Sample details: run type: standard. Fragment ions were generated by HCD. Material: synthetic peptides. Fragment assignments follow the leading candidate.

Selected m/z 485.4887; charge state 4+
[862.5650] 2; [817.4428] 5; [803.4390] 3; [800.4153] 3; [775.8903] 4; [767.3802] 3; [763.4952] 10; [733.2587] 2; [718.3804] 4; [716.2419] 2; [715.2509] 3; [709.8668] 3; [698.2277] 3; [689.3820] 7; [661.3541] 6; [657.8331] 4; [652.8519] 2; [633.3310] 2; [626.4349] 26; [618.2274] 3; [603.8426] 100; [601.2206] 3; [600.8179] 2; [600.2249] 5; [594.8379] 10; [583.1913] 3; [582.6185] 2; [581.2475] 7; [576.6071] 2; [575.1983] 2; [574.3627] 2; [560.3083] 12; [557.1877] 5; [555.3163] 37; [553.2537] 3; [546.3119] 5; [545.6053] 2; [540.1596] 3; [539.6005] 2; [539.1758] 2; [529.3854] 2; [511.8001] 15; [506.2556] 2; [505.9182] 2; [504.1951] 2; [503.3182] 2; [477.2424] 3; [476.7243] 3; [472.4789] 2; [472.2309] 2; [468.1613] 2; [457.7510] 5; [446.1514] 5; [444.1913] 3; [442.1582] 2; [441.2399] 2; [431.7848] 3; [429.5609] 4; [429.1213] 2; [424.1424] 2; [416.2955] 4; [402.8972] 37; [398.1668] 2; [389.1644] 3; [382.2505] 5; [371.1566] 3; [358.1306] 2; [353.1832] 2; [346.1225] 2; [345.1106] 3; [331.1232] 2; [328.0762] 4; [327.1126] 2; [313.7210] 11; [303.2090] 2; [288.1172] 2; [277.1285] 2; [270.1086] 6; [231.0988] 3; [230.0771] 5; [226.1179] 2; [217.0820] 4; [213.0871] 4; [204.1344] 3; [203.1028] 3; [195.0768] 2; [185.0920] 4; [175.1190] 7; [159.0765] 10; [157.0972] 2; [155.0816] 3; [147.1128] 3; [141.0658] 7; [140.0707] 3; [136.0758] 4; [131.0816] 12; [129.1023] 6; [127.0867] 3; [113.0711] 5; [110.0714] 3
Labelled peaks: {"110.0714": "immonium H", "131.0816": "a2", "141.0658": "b2-H2O", "157.0972": "internal PS-CO", "159.0765": "b2", "175.1190": "y1", "185.0920": "internal PS", "203.1028": "internal TE-CO", "213.0871": "internal DP", "217.0820": "internal TD", "230.0771": "internal DN", "231.0988": "internal TE", "270.1086": "b3-H2O", "288.1172": "b3", "313.7210": "y5(2+)", "331.1232": "internal TDN", "346.1225": "internal ETD", "371.1566": "b4-H2O", "382.2505": "y6(2+)", "389.1644": "b4", "402.8972": "y10(3+)", "416.2955": "y3", "431.7848": "y7(2+)", "441.2399": "y11(3+)", "442.1582": "internal DNDP", "444.1913": "internal PSC(cam)V", "446.1514": "internal TDND", "504.1951": "b5", "511.8001": "y8(2+)", "529.3854": "y4", "546.3119": "y9-H2O(2+)", "555.3163": "y9(2+)", "581.2475": "internal PSC(cam)VH", "594.8379": "y10-H2O(2+)", "600.2249": "b6-H2O", "603.8426": "y10(2+)", "626.4349": "y5", "661.3541": "y11(2+)", "709.8668": "y12-NH3(2+)", "715.2509": "b7-H2O", "716.2419": "b7-NH3", "718.3804": "y12(2+)", "733.2587": "b7", "763.4952": "y6", "767.3802": "y13-NH3(2+)", "775.8903": "y13(2+)", "862.5650": "y7"}
Best match: GTETDNDPSC(cam)VHPIIKR [99%]
Modified residues: carbamidomethylation on C10 | Calculated mass: 1937.9265 Da | Intensity explained: 72% | Precursor neutral mass: 1937.926 Da